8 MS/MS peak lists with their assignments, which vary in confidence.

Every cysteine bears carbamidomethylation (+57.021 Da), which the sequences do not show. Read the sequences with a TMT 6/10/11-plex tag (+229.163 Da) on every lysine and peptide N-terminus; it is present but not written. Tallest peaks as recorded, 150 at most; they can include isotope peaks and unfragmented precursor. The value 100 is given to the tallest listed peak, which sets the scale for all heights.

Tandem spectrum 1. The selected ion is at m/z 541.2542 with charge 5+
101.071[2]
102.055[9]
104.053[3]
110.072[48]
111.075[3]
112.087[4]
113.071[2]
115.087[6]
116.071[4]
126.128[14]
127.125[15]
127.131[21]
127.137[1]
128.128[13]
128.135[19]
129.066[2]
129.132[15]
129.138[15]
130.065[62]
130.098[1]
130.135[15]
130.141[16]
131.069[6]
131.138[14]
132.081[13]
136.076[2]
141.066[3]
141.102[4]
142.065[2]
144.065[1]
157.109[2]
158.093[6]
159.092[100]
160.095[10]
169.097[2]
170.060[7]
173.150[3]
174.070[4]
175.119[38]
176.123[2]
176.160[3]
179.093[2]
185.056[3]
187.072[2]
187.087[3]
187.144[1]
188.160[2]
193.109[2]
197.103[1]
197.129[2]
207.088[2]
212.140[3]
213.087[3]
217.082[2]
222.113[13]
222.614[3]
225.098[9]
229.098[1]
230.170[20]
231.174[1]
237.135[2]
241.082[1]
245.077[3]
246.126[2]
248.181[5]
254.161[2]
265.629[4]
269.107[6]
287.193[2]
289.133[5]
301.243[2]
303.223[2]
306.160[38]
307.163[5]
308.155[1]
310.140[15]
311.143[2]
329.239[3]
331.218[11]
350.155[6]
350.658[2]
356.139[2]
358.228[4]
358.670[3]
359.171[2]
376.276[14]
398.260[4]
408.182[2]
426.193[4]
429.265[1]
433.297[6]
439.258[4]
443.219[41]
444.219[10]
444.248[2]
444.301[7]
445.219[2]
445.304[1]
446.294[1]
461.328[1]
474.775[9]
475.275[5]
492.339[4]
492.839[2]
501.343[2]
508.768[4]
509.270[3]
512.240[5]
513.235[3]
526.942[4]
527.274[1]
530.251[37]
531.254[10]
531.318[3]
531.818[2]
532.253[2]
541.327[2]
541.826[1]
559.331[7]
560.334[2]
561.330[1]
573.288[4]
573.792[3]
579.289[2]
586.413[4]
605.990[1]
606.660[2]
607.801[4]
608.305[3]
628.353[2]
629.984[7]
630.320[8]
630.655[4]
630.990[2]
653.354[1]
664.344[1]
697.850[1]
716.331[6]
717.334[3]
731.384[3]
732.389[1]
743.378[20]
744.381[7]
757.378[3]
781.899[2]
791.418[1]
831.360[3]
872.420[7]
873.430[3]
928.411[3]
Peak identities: 175.119: y1; 306.160: y2; 443.219: y3; 222.113: y3²⁺; 530.251: y4; 265.629: y4²⁺; 716.331: y5; 358.670: y5²⁺; 831.360: y6; 928.411: y7; 310.140: y7³⁺; 513.235: y8²⁺; 331.218: b1; 444.301: b2; 559.331: b3; 157.109: y1-H2O; 158.093: y1-NH3; 289.133: y2-NH3; 426.193: y3-NH3; 512.240: y4-H2O; 350.155: y5-NH3²⁺; 628.353: b4-H3PO4; 743.378: b5-H3PO4; 872.420: b6-H3PO4; 579.289: b8-H3PO4²⁺; 303.223: a1; 141.102: internal PA-CO; 169.097: internal PA; 197.103: internal SH-CO; 207.088: internal SH-H2O; 213.087: internal PD; 217.082: internal DE-CO; 225.098: internal SH; 245.077: internal DE; 254.161: internal RP; 269.107: internal HM; 356.139: internal SHM; 102.055: immonium E; 104.053: immonium M; 110.072: immonium H; 112.087: immonium R-NH3; 159.092: immonium W; 230.170: intact tag; 126.128: tag reporter; 127.125: tag reporter; 127.131: tag reporter; 127.137: tag reporter; 128.128: tag reporter; 128.135: tag reporter; 129.132: tag reporter; 129.138: tag reporter; 130.135: tag reporter; 130.141: tag reporter; 131.138: tag reporter; 111.075: immonium H iso1; 160.095: immonium W iso1; 176.123: y1 iso1; 222.614: y3²⁺ iso1; 231.174: intact tag iso1; 307.163: y2 iso1; 350.658: y5-NH3²⁺ iso1; 359.171: y5²⁺ iso1; 444.219: y3 iso1; 445.219: y3 iso2; 445.304: b2 iso1; 531.254: y4 iso1; 532.253: y4 iso2; 560.334: b3 iso1; 561.330: b3 iso2; 717.334: y5 iso1; 744.381: b5-H3PO4 iso1; 873.430: b6-H3PO4 iso1
Possible sequences: {"TLDS[Phospho]DEERPRPAPPDWSHMR isolated at M+1": "99%"}
Molecular formula: C109[13C]4H175N33[15N]O39PS

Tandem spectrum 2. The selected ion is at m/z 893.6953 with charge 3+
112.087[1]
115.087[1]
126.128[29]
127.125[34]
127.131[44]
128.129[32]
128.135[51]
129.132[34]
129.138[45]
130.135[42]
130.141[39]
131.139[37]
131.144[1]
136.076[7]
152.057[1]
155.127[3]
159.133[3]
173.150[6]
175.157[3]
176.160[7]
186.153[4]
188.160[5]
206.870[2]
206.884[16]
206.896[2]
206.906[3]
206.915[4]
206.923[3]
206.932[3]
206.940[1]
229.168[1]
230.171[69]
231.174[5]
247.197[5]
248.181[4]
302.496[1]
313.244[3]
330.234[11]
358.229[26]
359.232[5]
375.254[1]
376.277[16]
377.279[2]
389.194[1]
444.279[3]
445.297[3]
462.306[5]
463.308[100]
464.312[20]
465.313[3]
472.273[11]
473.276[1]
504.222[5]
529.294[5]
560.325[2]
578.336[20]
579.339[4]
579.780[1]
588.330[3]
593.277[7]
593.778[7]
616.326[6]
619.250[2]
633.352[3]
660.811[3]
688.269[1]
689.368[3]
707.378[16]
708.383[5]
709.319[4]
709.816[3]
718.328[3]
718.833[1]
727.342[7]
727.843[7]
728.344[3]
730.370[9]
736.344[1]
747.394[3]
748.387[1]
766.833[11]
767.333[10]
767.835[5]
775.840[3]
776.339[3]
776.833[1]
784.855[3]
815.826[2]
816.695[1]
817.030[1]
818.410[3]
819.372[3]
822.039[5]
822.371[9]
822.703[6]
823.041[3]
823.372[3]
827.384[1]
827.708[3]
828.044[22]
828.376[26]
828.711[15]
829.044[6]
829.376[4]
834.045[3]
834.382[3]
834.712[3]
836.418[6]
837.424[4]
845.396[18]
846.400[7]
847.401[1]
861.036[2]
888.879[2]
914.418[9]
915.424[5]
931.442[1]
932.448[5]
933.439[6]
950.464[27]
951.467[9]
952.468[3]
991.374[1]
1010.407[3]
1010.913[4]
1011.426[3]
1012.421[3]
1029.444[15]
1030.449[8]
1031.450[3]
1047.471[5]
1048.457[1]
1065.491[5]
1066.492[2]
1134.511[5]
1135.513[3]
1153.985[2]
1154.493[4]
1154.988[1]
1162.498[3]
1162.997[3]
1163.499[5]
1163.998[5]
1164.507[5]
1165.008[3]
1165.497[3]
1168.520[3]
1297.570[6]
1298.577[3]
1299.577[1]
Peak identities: -
Possible sequences: unknown

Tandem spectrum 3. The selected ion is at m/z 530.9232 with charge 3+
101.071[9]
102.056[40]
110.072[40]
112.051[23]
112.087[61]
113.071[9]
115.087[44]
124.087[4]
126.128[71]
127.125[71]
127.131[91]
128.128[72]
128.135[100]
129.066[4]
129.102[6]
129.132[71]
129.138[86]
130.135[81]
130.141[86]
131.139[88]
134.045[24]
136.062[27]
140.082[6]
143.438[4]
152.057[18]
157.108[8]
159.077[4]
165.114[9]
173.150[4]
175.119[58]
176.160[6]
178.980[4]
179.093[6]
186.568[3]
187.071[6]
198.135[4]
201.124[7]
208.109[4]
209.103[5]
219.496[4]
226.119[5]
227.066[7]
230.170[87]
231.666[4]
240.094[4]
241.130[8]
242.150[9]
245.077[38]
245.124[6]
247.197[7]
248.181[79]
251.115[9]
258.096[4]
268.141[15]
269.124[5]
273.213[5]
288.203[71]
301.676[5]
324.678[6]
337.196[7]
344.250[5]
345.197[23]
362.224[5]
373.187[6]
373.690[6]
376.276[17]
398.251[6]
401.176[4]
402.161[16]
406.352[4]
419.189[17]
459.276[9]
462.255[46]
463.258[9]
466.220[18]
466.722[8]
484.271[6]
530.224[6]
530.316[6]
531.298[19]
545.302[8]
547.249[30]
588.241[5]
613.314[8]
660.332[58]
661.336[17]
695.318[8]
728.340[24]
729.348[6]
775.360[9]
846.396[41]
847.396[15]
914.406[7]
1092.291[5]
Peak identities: 134.045: y1; 419.189: y3; 547.249: y4; 660.332: y5; 775.360: y6; 846.396: y7; 345.197: b1; 373.187: b4²⁺; 466.220: b6²⁺; 245.077: y2-H2O; 401.176: y3-H2O; 402.161: y3-NH3; 484.271: b2-NH3; 242.150: b2-H2O²⁺; 613.314: b3-NH3; 728.340: b4-NH3; 914.406: b6-NH3; 398.251: internal IQR; 101.071: immonium Q; 102.056: immonium E; 112.087: immonium R-NH3; 230.170: intact tag; 126.128: tag reporter; 127.125: tag reporter; 127.131: tag reporter; 128.128: tag reporter; 128.135: tag reporter; 129.132: tag reporter; 129.138: tag reporter; 130.135: tag reporter; 130.141: tag reporter; 131.139: tag reporter; 373.690: b4²⁺ iso1; 466.722: b6²⁺ iso1; 661.336: y5 iso1; 729.348: b4-NH3 iso1; 847.396: y7 iso1
Possible sequences: {"DREDADIQRED": "99%"}
Molecular formula: C60[13C]4H104N19[15N]O27

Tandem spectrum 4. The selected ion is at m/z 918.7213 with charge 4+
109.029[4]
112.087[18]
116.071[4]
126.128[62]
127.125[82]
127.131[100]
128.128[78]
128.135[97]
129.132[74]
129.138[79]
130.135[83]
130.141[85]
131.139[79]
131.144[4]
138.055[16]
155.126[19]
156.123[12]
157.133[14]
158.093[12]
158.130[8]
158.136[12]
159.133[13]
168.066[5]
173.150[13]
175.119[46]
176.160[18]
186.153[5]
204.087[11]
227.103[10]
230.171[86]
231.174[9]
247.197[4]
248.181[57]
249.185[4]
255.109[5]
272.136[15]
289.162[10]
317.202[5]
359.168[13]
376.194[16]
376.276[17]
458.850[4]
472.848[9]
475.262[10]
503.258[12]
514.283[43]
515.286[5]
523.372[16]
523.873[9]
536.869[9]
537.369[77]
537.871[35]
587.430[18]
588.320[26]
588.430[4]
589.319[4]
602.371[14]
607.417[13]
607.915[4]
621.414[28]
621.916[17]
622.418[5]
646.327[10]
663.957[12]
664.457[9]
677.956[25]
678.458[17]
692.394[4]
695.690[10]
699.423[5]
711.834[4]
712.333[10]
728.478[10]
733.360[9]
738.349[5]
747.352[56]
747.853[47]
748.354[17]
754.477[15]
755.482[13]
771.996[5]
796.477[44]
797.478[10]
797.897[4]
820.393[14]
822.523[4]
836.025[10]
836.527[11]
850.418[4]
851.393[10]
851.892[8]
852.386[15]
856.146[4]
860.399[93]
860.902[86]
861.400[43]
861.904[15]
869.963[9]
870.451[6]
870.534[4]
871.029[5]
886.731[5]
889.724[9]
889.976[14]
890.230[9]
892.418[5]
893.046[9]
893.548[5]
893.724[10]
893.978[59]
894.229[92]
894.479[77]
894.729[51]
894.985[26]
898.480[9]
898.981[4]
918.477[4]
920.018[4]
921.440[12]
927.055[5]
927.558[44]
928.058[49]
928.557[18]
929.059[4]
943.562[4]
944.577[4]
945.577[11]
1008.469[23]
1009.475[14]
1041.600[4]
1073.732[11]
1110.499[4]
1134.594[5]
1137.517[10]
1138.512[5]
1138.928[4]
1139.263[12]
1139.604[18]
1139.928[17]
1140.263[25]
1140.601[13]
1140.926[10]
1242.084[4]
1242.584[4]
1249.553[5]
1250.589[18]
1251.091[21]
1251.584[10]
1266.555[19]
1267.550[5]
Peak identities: 175.119: y1; 289.162: y2; 376.194: y3; 475.262: y4; 646.327: y6; 733.360: y7; 820.393: y8; 921.440: y9; 1008.469: y10; 1137.517: y11; 1266.555: y12; 711.834: y13²⁺; 747.352: y14²⁺; 860.399: y16²⁺; 587.430: b1; 472.848: b2²⁺; 1073.732: b3; 537.369: b3²⁺; 621.414: b5²⁺; 677.956: b6²⁺; 728.478: b7²⁺; 771.996: b8²⁺; 836.025: b9²⁺; 893.046: b10²⁺; 158.093: y1-NH3; 272.136: y2-NH3; 359.168: y3-NH3; 738.349: y14-H2O²⁺; 851.393: y16-H2O²⁺; 1250.589: y24-H3PO4²⁺; 927.558: b11-H3PO4²⁺; 893.978: precursor-H3PO4⁴⁺; 918.477: precursor⁴⁺; 227.103: internal EP; 712.333: internal PEAREE; 112.087: immonium R-NH3; 230.171: intact tag; 126.128: tag reporter; 127.125: tag reporter; 127.131: tag reporter; 128.128: tag reporter; 128.135: tag reporter; 129.132: tag reporter; 129.138: tag reporter; 130.135: tag reporter; 130.141: tag reporter; 131.139: tag reporter; 131.144: tag reporter; 231.174: intact tag iso1; 537.871: b3²⁺ iso1; 588.430: b1 iso1; 621.916: b5²⁺ iso1; 622.418: b5²⁺ iso2; 678.458: b6²⁺ iso1; 747.853: y14²⁺ iso1; 748.354: y14²⁺ iso2; 836.527: b9²⁺ iso1; 851.892: y16-H2O²⁺ iso1; 852.386: y16-H2O²⁺ iso2; 860.902: y16²⁺ iso1; 861.400: y16²⁺ iso2; 861.904: y16²⁺ iso3; 893.548: b10²⁺ iso1; 894.229: precursor-H3PO4⁴⁺ iso1; 894.479: precursor-H3PO4⁴⁺ iso2; 894.729: precursor-H3PO4⁴⁺ iso3; 928.058: b11-H3PO4²⁺ iso1; 928.557: b11-H3PO4²⁺ iso2; 929.059: b11-H3PO4²⁺ iso3; 1009.475: y10 iso1; 1138.512: y11 iso1; 1251.091: y24-H3PO4²⁺ iso1; 1251.584: y24-H3PO4²⁺ iso2; 1267.550: y12 iso1
Possible sequences: {"KKEPAITSQNS[Phospho]PEAREESTSSGNVSNR isolated at M+1": "99%"}
Molecular formula: C140[13C]12H256N42[15N]3O57P

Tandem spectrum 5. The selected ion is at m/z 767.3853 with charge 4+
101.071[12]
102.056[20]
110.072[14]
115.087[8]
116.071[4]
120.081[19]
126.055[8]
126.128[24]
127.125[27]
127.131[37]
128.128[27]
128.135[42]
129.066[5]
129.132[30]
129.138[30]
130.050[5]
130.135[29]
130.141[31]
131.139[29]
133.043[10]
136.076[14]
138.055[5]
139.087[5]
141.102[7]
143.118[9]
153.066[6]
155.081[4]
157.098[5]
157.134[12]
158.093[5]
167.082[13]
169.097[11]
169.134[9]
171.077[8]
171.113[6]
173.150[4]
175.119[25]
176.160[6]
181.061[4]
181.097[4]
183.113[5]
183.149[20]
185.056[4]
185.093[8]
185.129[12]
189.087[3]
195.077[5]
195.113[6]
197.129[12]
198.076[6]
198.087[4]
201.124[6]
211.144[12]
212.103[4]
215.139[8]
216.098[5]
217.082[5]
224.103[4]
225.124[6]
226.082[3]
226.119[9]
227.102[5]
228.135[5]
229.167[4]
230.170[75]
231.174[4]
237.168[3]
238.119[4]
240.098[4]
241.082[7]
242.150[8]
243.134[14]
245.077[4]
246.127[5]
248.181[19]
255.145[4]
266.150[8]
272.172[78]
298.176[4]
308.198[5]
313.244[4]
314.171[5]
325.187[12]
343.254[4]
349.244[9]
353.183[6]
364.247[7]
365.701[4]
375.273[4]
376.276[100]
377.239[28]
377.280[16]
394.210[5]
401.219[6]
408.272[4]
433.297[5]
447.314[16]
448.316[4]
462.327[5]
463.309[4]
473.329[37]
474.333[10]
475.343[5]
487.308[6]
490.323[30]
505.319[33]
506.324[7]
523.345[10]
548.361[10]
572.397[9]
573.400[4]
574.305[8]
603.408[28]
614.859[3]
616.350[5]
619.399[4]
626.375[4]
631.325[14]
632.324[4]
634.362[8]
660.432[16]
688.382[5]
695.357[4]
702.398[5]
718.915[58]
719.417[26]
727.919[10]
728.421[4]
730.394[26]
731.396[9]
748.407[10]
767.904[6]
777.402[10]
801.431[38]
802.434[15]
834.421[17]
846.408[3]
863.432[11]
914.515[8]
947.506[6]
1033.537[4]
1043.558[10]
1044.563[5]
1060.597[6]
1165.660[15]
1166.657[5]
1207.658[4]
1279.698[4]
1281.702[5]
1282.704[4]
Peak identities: 376.276: y1; 505.319: y2; 634.362: y3; 748.407: y4; 863.432: y5; 1033.537: y7; 574.305: b3; 631.325: b4; 730.394: b5; 801.431: b6; 914.515: b7; 1043.558: b8; 487.308: y2-H2O; 616.350: y3-H2O; 365.701: y4-H2O²⁺; 846.408: y5-NH3; 702.398: a5; 228.135: internal GVA; 314.171: internal ALE; 325.187: internal PLN; 101.071: immonium Q; 102.056: immonium E; 230.170: intact tag; 126.128: tag reporter; 127.125: tag reporter; 127.131: tag reporter; 128.128: tag reporter; 128.135: tag reporter; 129.132: tag reporter; 129.138: tag reporter; 130.135: tag reporter; 130.141: tag reporter; 131.139: tag reporter; 231.174: intact tag iso1; 377.280: y1 iso1; 506.324: y2 iso1; 632.324: b4 iso1; 731.396: b5 iso1; 802.434: b6 iso1; 1044.563: b8 iso1
Possible sequences: {"TQDGVALEIQPLNS[Phospho]QEGIDNEEK isolated at M+1": "95%"}
Molecular formula: C121[13C]8H212N31[15N]2O50P

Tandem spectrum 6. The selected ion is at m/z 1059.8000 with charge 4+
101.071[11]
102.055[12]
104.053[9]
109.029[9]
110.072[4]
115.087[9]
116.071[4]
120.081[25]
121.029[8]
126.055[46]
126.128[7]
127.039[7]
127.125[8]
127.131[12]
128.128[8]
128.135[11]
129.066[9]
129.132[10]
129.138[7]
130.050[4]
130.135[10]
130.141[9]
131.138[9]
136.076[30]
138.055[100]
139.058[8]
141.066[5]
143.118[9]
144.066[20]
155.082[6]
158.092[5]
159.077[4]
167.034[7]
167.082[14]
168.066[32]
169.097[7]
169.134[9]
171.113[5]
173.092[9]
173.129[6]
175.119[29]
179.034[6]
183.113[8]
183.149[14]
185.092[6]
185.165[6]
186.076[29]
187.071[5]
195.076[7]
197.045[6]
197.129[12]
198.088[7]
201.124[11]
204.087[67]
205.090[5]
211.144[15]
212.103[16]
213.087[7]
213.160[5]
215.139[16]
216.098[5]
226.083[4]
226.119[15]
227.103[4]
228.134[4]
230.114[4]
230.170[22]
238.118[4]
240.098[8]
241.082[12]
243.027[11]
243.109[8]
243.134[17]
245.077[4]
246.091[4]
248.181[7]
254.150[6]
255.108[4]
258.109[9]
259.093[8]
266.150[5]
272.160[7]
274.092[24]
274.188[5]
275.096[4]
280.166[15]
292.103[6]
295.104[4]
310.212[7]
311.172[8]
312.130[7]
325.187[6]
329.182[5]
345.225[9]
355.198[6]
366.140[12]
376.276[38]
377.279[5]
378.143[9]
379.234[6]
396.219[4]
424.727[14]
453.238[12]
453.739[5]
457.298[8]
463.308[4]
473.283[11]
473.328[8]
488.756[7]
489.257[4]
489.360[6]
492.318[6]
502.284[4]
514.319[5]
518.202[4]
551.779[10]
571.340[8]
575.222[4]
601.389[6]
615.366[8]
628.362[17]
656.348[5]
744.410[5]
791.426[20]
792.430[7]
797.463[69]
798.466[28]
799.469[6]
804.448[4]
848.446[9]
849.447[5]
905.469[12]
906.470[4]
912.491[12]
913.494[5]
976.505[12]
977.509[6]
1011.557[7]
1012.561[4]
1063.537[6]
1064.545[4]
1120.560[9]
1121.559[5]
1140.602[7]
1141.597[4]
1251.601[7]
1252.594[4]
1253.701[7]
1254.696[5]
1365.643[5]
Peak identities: -
Possible sequences: not identified

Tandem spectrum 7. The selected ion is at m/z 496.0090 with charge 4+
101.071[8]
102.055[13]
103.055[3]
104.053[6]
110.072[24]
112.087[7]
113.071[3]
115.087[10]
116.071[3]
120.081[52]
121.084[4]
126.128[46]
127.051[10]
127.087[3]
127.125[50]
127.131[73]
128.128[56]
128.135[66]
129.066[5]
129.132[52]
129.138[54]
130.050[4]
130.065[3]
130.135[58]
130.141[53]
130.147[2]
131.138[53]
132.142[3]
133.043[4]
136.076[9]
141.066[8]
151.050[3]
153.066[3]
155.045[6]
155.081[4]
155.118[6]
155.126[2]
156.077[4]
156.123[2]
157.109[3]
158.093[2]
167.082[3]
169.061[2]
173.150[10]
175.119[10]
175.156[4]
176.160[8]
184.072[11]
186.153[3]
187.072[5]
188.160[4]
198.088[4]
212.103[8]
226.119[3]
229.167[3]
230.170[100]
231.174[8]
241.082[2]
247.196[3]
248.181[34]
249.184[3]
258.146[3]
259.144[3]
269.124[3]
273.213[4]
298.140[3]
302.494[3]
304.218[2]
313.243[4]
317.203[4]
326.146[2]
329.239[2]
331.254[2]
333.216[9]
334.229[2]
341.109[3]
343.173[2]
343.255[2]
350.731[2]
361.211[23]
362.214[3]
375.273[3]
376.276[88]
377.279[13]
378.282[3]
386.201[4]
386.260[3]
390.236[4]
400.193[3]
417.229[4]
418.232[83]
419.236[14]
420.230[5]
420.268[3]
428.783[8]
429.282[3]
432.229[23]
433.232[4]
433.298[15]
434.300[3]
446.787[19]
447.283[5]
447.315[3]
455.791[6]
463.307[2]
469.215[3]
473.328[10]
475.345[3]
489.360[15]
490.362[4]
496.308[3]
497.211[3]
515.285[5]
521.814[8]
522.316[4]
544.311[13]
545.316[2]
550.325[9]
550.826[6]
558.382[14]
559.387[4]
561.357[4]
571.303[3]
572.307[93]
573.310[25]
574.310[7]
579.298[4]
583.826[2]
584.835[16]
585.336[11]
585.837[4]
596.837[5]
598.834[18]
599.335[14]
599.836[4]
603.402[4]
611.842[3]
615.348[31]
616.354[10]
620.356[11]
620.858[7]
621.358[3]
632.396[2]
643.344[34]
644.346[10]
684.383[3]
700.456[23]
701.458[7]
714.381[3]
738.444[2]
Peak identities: 376.276: y1; 489.360: y2; 603.402: y3; 700.456: y4; 350.731: y4²⁺; 428.783: y5²⁺; 521.814: y7²⁺; 550.325: y8²⁺; 361.211: b1; 418.232: b2; 515.285: b3; 572.307: b4; 643.344: b5; 714.381: b6; 420.268: y5-NH3²⁺; 584.835: y9-H3PO4²⁺; 620.356: y10-H3PO4²⁺; 684.383: y12-H3PO4²⁺; 333.216: a1; 390.236: a2; 544.311: a4; 615.348: a5; 101.071: internal GA-CO; 127.087: internal GP-CO; 129.066: internal GA; 155.081: internal GP; 169.061: internal GE-H2O; 187.072: internal GE; 212.103: internal PN; 226.119: internal PGA; 343.173: internal GER; 400.193: internal GGER; 102.055: immonium E; 104.053: immonium M; 112.087: immonium R-NH3; 230.170: intact tag; 126.128: tag reporter; 127.125: tag reporter; 127.131: tag reporter; 128.128: tag reporter; 128.135: tag reporter; 129.132: tag reporter; 129.138: tag reporter; 130.135: tag reporter; 130.141: tag reporter; 130.147: tag reporter; 131.138: tag reporter; 132.142: tag reporter iso1; 231.174: intact tag iso1; 362.214: b1 iso1; 377.279: y1 iso1; 378.282: y1 iso2; 419.236: b2 iso1; 429.282: y5²⁺ iso1; 490.362: y2 iso1; 522.316: y7²⁺ iso1; 545.316: a4 iso1; 550.826: y8²⁺ iso1; 573.310: b4 iso1; 574.310: b4 iso2; 585.336: y9-H3PO4²⁺ iso1; 585.837: y9-H3PO4²⁺ iso2; 616.354: a5 iso1; 620.858: y10-H3PO4²⁺ iso1; 621.358: y10-H3PO4²⁺ iso2; 644.346: b5 iso1; 701.458: y4 iso1
Possible sequences: {"MGPGAAS[Phospho]GGERPNLK isolated at M+1": "99%"}
Molecular formula: C75[13C]8H141N22[15N]2O27PS

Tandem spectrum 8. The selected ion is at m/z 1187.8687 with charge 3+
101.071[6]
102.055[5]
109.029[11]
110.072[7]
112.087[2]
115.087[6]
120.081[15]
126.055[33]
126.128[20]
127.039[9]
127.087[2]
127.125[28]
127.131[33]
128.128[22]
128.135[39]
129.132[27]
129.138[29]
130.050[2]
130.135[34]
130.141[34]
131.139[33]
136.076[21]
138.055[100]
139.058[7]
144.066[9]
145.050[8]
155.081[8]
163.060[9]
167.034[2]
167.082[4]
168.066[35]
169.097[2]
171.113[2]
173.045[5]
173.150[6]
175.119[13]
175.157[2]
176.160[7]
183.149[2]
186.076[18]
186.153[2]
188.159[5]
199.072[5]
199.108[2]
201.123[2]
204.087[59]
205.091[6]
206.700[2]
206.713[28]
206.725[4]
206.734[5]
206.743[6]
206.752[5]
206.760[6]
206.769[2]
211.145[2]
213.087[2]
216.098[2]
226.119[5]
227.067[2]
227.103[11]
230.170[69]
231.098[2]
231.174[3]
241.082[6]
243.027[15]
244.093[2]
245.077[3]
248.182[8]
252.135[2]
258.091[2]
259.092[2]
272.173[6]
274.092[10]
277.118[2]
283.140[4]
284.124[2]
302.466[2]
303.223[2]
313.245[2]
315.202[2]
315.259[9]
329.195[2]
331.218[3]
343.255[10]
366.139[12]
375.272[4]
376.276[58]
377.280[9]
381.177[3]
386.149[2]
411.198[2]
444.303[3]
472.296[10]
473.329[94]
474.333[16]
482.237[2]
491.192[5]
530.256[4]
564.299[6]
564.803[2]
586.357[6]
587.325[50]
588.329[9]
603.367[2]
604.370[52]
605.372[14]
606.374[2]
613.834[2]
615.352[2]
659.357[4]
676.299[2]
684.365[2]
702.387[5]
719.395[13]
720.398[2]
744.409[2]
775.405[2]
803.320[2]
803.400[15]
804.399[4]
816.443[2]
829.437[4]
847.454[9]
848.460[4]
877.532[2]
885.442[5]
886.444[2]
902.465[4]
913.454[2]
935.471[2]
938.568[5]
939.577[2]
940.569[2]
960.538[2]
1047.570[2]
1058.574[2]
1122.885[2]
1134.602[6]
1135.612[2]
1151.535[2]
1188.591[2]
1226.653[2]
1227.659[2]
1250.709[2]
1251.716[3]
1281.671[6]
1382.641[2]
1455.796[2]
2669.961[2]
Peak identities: 376.276: y1; 473.329: y2; 604.370: y3; 719.395: y4; 847.454: y5; 960.538: y6; 1047.570: y7; 1134.602: y8; 1281.671: y9; 343.255: b1; 472.296: b2; 587.325: b3; 803.400: b5; 902.465: b6; 1058.574: b7; 586.357: y3-H2O; 829.437: y5-H2O; 564.299: b8-H3PO4²⁺; 1226.653: b9-H3PO4; 613.834: b9-H3PO4²⁺; 315.259: a1; 444.303: a2; 775.405: a5; 101.071: immonium Q; 102.055: immonium E; 112.087: immonium R-NH3; 120.081: immonium F; 230.170: intact tag; 126.128: tag reporter; 127.125: tag reporter; 127.131: tag reporter; 128.128: tag reporter; 128.135: tag reporter; 129.132: tag reporter; 129.138: tag reporter; 130.135: tag reporter; 130.141: tag reporter; 131.139: tag reporter; 231.174: intact tag iso1; 377.280: y1 iso1; 474.333: y2 iso1; 564.803: b8-H3PO4²⁺ iso1; 588.329: b3 iso1; 605.372: y3 iso1; 606.374: y3 iso2; 720.398: y4 iso1; 804.399: b5 iso1; 848.460: y5 iso1; 1135.612: y8 iso1; 1227.659: b9-H3PO4 iso1
Possible sequences: {"LEDSEVRS[Phospho]VASNQS[Phospho]EMEFSSLQDMPK": "50%", "LEDSEVRS[Phospho]VAS[Phospho]NQSEMEFSSLQDMPK": "40%", "LEDSEVRSVAS[Phospho]NQS[Phospho]EMEFSSLQDMPK": "5%"}
The fragments leave the site open.

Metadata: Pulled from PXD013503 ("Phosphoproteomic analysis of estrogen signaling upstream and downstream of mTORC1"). Origin (species): Homo sapiens. Instrument: Q Exactive.